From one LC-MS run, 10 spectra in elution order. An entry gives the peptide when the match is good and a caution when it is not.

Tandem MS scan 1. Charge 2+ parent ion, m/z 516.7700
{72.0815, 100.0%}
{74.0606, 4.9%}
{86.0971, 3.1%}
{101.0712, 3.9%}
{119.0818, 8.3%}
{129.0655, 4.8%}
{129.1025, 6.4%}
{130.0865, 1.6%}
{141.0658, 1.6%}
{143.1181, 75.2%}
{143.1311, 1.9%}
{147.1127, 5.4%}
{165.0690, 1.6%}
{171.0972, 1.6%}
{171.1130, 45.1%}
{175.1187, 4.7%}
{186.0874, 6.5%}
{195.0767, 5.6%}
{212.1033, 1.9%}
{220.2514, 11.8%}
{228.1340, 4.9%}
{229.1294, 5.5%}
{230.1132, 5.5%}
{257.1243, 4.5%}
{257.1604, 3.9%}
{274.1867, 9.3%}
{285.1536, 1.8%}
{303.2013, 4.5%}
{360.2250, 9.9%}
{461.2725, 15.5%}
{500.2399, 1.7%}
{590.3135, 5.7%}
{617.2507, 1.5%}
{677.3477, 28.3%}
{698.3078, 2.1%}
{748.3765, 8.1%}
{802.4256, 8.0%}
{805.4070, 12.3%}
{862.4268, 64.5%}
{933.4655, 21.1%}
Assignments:
- imm. V, 72.0815
- a2, 143.1181
- y10, 862.4268
- b2, 171.1130
- y7, 677.3477
- y11, 933.4655
- y5, 461.2725
- y9, 805.4070
- y4, 360.2250
- y8, 748.3765
- internal AGG, 186.0874
- y1-H2O, 129.1025
- y6, 590.3135
- y1, 147.1127
- b3, 228.1340
- imm. T, 74.0606
- internal AG, 129.0655
- y3, 303.2013
- internal AGGA, 257.1243
- internal AG-CO, 101.0712
- a4, 257.1604
- b4, 285.1536
- y1-NH3, 130.0865
Interpretation: VAGGASETGGVK
Confidence in the match: 99%
Modifications: none

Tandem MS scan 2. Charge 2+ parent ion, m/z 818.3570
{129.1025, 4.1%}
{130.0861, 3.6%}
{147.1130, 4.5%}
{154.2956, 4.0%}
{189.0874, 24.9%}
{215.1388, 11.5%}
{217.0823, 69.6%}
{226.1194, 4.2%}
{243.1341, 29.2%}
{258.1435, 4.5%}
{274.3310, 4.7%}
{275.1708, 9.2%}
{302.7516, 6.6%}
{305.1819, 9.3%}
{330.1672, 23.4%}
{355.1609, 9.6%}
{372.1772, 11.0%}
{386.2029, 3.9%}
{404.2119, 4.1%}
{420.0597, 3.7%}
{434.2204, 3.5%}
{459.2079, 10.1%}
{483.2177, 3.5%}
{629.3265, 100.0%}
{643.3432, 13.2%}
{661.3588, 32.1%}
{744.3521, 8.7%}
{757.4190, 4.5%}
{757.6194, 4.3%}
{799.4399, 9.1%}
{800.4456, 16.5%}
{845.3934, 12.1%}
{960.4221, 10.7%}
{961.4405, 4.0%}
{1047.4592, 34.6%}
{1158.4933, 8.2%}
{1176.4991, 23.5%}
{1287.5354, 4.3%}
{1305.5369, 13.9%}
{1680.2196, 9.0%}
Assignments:
- y5, 629.3265
- b2, 217.0823
- y9, 1047.4592
- internal EL, 243.1341
- a2, 189.0874
- y10, 1176.4991
- b3, 330.1672
- y11, 1305.5369
- y7, 845.3934
- internal EL-CO, 215.1388
- internal ELE, 372.1772
- y8, 960.4221
- b4, 459.2079
- internal PQE, 355.1609
- y2, 275.1708
- y6, 744.3521
- y10-H2O, 1158.4933
- y1, 147.1130
- y2-NH3, 258.1435
- y11-H2O, 1287.5354
- internal PQ, 226.1194
- y1-H2O, 129.1025
- y3, 404.2119
- y3-H2O, 386.2029
- y1-NH3, 130.0861
- internal PQEQ, 483.2177
Interpretation: SELEESDTDPQEQK selected as M+1
Confidence in the match: 99%
Modifications: none

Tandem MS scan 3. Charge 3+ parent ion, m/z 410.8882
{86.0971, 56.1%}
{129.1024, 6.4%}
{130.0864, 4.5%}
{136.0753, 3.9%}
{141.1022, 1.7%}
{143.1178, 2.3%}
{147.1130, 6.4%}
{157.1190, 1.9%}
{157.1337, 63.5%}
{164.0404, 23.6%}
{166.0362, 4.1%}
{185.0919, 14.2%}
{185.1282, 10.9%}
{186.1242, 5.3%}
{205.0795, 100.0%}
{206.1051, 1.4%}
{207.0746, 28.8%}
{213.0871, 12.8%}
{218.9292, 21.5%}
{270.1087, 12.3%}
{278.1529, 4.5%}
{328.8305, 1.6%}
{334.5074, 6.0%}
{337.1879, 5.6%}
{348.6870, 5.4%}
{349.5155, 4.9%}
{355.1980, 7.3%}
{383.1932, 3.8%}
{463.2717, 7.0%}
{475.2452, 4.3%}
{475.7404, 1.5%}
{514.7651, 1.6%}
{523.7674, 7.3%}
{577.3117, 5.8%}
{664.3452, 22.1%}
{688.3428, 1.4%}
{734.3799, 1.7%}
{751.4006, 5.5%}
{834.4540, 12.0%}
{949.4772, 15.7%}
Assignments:
- a2, 157.1337
- imm. L/I, 86.0971
- y5, 664.3452
- y8, 949.4772
- internal PD-CO, 185.0919
- internal PD, 213.0871
- internal PDG, 270.1087
- y7, 834.4540
- b2, 185.1282
- y9^2, 523.7674
- y3, 463.2717
- y1-H2O, 129.1024
- y1, 147.1130
- y4, 577.3117
- y9^3, 349.5155
- y2, 278.1529
- y1-NH3, 130.0864
- y8^2, 475.2452
- internal LPDG, 383.1932
- y9-H2O^2, 514.7651
Interpretation: ALPDGLSNK[+57.0215]MK
Confidence in the match: 75%

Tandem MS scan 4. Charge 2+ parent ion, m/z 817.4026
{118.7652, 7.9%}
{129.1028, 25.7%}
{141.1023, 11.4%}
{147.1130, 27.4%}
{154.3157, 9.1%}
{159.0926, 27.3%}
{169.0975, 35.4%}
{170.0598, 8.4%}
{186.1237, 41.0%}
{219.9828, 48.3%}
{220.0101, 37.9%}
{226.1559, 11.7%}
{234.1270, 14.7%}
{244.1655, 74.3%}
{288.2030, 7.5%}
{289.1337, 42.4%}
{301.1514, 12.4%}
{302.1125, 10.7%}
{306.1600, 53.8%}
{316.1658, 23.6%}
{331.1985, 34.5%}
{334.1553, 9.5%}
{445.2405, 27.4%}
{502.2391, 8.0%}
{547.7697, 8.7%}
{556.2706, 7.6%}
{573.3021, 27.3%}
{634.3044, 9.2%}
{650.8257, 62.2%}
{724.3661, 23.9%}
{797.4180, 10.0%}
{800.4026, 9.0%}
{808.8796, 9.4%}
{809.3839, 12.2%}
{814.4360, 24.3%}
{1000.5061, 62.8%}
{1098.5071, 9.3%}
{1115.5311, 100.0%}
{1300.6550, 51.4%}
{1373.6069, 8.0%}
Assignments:
- y10, 1115.5311
- y2, 244.1655
- y9, 1000.5061
- y11^2, 650.8257
- a2, 306.1600
- y11, 1300.6550
- y3, 331.1985
- y1, 147.1130
- y4, 445.2405
- imm. W, 159.0926
- y5, 573.3021
- y1-H2O, 129.1028
- y7, 814.4360
- y12^2, 724.3661
- internal K[+57.0215]D, 301.1514
- precursor-NH3^2+i, 809.3839
- y2-H2O, 226.1559
- y7-NH3, 797.4180
- b2, 334.1553
- precursor-NH3^2, 808.8796
- y10-NH3, 1098.5071
- b4, 634.3044
- b11-NH3, 1373.6069
- b3-NH3, 502.2391
- y5-NH3, 556.2706
Interpretation: WFK[+57.0215]DGEQIQNSPK
Confidence in the match: 75%

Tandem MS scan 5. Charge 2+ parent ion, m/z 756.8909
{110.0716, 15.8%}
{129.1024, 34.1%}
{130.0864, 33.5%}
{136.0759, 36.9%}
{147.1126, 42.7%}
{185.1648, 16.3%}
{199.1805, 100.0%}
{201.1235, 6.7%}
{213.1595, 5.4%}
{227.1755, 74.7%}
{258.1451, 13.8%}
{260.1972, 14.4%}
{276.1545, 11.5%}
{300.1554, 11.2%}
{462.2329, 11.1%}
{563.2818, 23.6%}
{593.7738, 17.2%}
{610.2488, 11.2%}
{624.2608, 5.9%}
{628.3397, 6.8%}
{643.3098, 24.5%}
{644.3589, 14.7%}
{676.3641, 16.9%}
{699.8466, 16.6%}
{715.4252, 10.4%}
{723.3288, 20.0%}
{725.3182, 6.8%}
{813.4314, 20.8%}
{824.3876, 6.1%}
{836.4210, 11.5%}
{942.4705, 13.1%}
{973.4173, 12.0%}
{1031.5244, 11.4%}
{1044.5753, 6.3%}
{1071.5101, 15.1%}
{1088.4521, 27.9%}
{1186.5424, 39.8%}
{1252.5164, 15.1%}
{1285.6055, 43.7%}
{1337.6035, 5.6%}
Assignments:
- a2, 199.1805
- b2, 227.1755
- y10, 1285.6055
- y1, 147.1126
- y9, 1186.5424
- y1-H2O, 129.1024
- y1-NH3, 130.0864
- y10^2, 643.3098
- y4, 563.2818
- y6, 813.4314
- y9^2, 593.7738
- y5, 676.3641
- y11^2, 699.8466
- internal LV-CO, 185.1648
- imm. H, 110.0716
- y8, 1071.5101
- y2-H2O, 258.1451
- y7, 942.4705
- y2, 276.1545
- b7, 836.4210
- y3, 462.2329
- internal LV, 213.1595
Interpretation: ILVDEEHLTWEK selected as M+1
Confidence in the match: 99%
Modifications: none

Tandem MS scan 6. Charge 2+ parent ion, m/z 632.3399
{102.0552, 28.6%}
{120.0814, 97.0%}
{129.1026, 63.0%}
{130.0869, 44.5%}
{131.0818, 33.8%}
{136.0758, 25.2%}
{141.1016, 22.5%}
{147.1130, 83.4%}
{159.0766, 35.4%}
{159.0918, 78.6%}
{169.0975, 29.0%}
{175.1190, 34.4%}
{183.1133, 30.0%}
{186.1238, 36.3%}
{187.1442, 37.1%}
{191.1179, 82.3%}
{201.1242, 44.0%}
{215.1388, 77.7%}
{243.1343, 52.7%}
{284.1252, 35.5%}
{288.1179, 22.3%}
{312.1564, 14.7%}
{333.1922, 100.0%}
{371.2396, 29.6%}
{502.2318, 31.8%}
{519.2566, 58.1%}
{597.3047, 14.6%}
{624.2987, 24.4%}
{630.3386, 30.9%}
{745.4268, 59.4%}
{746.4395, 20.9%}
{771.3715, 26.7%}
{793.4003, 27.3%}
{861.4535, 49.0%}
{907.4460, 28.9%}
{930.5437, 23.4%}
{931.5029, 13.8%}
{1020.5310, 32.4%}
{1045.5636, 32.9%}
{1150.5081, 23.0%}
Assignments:
- y2, 333.1922
- imm. F, 120.0814
- y1, 147.1130
- a2, 191.1179
- imm. W, 159.0918
- y1-H2O, 129.1026
- b6, 745.4268
- b4, 519.2566
- y1-NH3, 130.0869
- y8, 1045.5636
- b4-NH3, 502.2318
- imm. E, 102.0552
- y7, 930.5437
Interpretation: AFDK[+57.0215]IIGEWK
Confidence in the match: 75%

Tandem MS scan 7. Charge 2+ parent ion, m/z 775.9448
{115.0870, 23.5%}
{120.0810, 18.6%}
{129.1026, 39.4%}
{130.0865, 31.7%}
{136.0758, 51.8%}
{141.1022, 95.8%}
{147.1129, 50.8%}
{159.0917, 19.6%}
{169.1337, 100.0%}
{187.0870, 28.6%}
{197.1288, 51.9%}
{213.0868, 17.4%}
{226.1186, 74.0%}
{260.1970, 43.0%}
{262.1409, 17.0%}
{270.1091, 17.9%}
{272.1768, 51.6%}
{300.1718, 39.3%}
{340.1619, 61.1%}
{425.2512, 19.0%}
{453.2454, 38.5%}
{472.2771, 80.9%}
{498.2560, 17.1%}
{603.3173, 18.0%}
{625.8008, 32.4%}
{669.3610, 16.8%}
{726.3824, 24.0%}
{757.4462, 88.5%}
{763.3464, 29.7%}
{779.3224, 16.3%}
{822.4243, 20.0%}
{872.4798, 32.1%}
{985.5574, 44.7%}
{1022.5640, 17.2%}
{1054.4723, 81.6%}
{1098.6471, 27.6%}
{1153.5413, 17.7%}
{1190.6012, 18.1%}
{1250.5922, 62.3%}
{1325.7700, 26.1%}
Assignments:
- y7, 757.4462
- b2, 226.1186
- b3, 340.1619
- y1, 147.1129
- y9, 985.5574
- y2, 260.1970
- y1-H2O, 129.1026
- b4, 453.2454
- y8, 872.4798
- y1-NH3, 130.0865
- y10, 1098.6471
- y12, 1325.7700
- a4, 425.2512
- internal PETAV, 498.2560
Interpretation: PQNLLLDPETAVLK
Confidence in the match: 99%
Modifications: none

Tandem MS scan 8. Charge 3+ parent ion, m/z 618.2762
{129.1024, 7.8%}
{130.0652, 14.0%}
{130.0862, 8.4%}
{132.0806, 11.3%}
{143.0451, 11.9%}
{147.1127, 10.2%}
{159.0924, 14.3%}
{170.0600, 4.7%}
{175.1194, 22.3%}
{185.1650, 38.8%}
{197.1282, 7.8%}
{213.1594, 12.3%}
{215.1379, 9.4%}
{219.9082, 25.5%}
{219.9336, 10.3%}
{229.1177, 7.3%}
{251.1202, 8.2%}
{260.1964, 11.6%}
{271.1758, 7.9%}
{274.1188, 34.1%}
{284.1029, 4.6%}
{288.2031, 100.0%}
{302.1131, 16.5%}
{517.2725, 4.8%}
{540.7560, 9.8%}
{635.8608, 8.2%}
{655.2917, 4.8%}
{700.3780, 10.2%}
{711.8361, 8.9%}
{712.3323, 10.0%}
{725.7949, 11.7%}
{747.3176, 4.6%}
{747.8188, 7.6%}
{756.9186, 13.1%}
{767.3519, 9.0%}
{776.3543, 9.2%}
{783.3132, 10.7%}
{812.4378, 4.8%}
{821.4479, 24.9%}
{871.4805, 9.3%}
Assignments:
- y2, 288.2031
- a2, 274.1188
- y1, 175.1194
- b2, 302.1131
- imm. W, 159.0924
- y12^2+i, 712.3323
- y13^2, 776.3543
- y13-H2O^2, 767.3519
- y12^2, 711.8361
- y2-NH3, 271.1758
- internal DL, 229.1177
- y4, 517.2725
- y11^2, 655.2917
- b2-H2O, 284.1029
Interpretation: DWEINDLNAQVNDLR plus a calcium ion in place of two protons (+37.947 Da), site not determined
Confidence in the match: 40%

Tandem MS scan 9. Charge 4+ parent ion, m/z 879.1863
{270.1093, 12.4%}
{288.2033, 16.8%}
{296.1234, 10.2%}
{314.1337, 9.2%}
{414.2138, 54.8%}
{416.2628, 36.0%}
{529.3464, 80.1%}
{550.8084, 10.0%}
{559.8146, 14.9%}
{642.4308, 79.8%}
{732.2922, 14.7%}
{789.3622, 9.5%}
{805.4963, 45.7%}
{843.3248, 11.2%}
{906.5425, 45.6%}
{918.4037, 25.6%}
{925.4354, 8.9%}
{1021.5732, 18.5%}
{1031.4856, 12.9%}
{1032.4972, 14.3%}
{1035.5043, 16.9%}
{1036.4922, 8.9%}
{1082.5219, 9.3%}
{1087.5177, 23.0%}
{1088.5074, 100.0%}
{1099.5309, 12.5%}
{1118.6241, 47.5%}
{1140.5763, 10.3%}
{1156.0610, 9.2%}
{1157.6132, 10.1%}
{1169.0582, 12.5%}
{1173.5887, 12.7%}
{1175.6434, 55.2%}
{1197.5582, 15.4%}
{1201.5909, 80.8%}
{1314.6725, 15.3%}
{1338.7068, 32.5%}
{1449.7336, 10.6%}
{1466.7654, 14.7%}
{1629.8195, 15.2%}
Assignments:
- b9, 1088.5074
- b10, 1201.5909
- y4, 529.3464
- y5, 642.4308
- y10, 1175.6434
- b3, 414.2138
- y9, 1118.6241
- y6, 805.4963
- y7, 906.5425
- y3, 416.2628
- y11, 1338.7068
- b7, 918.4037
- b18^2, 1087.5177
- y8, 1021.5732
- y17^2, 1035.5043
- y2, 288.2033
- b20^2, 1197.5582
- b11, 1314.6725
- y13, 1629.8195
- y9^2, 559.8146
- y12, 1466.7654
- b8+i, 1032.4972
- b8, 1031.4856
- a10, 1173.5887
- y18^2, 1099.5309
- internal GPD, 270.1093
- y12-NH3, 1449.7336
- internal PDT-H2O, 296.1234
- y9-H2O^2, 550.8084
- b6, 789.3622
- internal PDT, 314.1337
Interpretation: YLHPDYELGLIQSESHYQYGPDTYLLQLR selected as M+2
Confidence in the match: 99%
Modifications: none

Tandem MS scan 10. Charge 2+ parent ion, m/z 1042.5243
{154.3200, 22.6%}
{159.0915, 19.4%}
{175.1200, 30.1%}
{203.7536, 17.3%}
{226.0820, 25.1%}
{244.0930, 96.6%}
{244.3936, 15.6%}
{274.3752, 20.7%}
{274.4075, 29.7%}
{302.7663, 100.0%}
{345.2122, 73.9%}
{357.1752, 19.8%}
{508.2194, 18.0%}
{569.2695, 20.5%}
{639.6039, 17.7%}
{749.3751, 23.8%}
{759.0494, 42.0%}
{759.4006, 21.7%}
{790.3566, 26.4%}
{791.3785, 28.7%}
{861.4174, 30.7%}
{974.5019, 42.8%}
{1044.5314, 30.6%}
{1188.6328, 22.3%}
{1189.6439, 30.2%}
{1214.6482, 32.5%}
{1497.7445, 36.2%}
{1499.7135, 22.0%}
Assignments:
- b2, 244.0930
- y3, 345.2122
- y9, 974.5019
- y8, 861.4174
- b10-CH4SO, 1044.5314
- y11+i, 1189.6439
- b2-H2O, 226.0820
- y11, 1188.6328
- b3, 357.1752
Interpretation: ENIFTM[+15.9949]AATLLAC[+57.0215]GIDPTK selected as M+2
Confidence in the match: 90%
Modifications: oxidation on M6 and carbamidomethylation on C13

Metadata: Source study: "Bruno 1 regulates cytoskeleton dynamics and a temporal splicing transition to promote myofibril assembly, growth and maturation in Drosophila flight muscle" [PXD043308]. This one is from Drosophila melanogaster. Recorded for this sample: material: flight muscle. Proteins were digested with trypsin. Note that the data were acquired on Q Exactive HF with HCD fragmentation.